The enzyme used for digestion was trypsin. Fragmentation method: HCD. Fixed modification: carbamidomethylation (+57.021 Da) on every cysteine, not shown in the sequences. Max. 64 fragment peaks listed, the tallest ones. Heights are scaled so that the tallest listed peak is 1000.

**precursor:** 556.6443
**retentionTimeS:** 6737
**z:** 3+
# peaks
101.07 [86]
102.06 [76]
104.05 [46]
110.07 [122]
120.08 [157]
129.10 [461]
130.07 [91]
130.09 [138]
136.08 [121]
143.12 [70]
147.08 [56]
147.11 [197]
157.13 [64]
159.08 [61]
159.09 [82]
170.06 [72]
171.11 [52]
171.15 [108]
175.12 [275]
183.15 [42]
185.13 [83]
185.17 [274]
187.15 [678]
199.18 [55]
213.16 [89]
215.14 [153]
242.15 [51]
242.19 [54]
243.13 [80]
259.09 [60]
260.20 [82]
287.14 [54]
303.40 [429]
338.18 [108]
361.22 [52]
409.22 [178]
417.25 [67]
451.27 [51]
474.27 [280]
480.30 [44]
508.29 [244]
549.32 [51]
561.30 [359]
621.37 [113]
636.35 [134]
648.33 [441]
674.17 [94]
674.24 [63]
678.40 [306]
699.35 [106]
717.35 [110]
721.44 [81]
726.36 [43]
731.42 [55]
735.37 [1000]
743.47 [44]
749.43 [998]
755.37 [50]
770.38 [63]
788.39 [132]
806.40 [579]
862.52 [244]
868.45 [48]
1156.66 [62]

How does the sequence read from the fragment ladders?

Precursor (3+) at m/z 556.6443: neutral mass 1666.911 Da.

y series, read from the C-terminus, starting from water plus a proton (19.018):
y1 175.12: +156.10 = R
y3 417.25: +242.13 = tentatively E + L/I, or K + N, order unknown
y4 474.27: +57.02 = G
y5 561.30: +87.03 = S
y6 648.33: +87.03 = S
y7 735.37: +87.04 = S
y8 806.40: +71.03 = A
Taking the last y ion from MH+ leaves 861.52 = a gap that this step does not resolve

b-ion ladder, read starting at the N-terminus, from a single proton (1.007):
b? 338.18: +337.17 = a gap that this step does not resolve
b? 409.22: +71.04 = A
b? 508.29: +99.07 = V
b? 621.37: +113.08 = L/I
b? 678.40: +57.03 = G
b? 749.43: +71.03 = A
b? 862.52: +113.09 = L/I

Reading, N- to C-terminus: (337.17 Da)AVLGALASSSG(242.13 Da)R (unresolved stretches are given as masses). Each L may be isoleucine.

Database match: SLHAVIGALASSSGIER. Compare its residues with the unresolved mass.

SLH accounts for the 337.17 gap (calc. 337.175).
IE accounts for the 242.13 gap (calc. 242.127).
The peptide's calculated mass is 1666.900 Da.

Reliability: 99%
Fragment annotation: y7 = 735.37 | b8 = 749.43 | y8 = 806.40 | y6 = 648.33 | y5 = 561.30 | b7 = 678.40 | y4 = 474.27 | y1 = 175.12 | internal VI-28 = 185.17 | b9 = 862.52 | b5 = 508.29 | b4 = 409.22 | internal IE-28 = 215.14 | y8-18 = 788.39 | imm(H) = 110.07 | b6 = 621.37 | y7-18 = 717.35 | b3 = 338.18 | internal VI = 213.16 | internal AL = 185.13 | a8 = 721.44 | internal IE = 243.13 | imm(E) = 102.06 | internal AV-28 = 143.12 | y3 = 417.25 | internal AL-28 = 157.13 | internal AS = 159.08 | b8-18 = 731.42 | y2-17 = 287.14 | internal AV = 171.11 | internal IGA = 242.15 | a5 = 480.30